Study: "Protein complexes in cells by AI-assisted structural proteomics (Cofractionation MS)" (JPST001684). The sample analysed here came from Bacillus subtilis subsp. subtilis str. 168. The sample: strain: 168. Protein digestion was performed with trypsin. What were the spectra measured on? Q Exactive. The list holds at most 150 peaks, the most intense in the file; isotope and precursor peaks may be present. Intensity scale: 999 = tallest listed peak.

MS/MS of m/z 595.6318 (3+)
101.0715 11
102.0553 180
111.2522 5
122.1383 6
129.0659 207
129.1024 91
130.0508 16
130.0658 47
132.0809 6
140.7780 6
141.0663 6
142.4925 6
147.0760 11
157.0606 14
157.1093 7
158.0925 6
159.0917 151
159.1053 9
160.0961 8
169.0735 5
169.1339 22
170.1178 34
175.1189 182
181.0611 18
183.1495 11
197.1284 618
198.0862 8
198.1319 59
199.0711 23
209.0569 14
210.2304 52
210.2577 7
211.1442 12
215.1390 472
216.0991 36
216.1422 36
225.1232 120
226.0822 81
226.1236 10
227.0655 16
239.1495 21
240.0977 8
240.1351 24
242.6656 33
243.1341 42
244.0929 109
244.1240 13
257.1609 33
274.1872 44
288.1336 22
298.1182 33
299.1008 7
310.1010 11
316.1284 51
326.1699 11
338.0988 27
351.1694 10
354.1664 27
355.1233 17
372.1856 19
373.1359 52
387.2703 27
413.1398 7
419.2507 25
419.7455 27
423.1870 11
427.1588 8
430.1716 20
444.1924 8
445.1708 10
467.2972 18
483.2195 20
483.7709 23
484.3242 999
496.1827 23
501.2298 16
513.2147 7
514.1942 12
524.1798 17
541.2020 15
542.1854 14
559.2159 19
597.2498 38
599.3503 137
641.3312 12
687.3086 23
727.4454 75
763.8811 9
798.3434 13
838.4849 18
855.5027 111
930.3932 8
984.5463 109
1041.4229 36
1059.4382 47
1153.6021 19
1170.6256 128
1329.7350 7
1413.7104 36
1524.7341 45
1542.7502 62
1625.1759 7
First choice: EIENEWEQKDPLVR
ID confidence: near certain, 99%
Alternatives: none
Modified residues: none | Molecular formula: C78H121N21O27 | Matched intensity: 69% | Bond coverage: 11 of 13
Assigned peaks: 175.1189 (y1); 274.1872 (y2); 387.2703 (y3); 484.3242 (y4); 242.6656 (y4^2); 599.3503 (y5); 727.4454 (y6); 855.5027 (y7); 984.5463 (y8); 1170.6256 (y9); 1413.7104 (y11); 1542.7502 (y12); 243.1341 (b2); 157.1093 (y1-H2O); 158.0925 (y1-NH3); 257.1609 (y2-NH3); 467.2972 (y4-NH3); 838.4849 (y7-NH3); 419.2507 (y7-H2O^2); 419.7455 (y7-NH3^2); 483.7709 (y8-H2O^2); 1153.6021 (y9-NH3); 641.3312 (y10-H2O^2); 1524.7341 (y12-H2O); 225.1232 (b2-H2O); 354.1664 (b3-H2O); 597.2498 (b5-H2O); 1041.4229 (b8-NH3); 102.0553 (a1); 215.1390 (a2); 183.1495 (internal PL-CO); 211.1442 (internal PL); 216.0991 (internal EN-CO); 226.0822 (internal EN-H2O); 244.0929 (internal EN); 288.1336 (internal EW-CO); 298.1182 (internal EW-H2O); 316.1284 (internal EW); 326.1699 (internal DPL); 355.1233 (internal ENE-H2O); 372.1856 (internal QKD); 373.1359 (internal ENE); 427.1588 (internal EWE-H2O); 430.1716 (internal NEW); 445.1708 (internal EWE); 501.2298 (internal EQKD); 559.2159 (internal ENEW); 101.0715 (Imm-Q); 159.0917 (Imm-W); 160.0961 (Imm-W 13C); 216.1422 (a2 13C)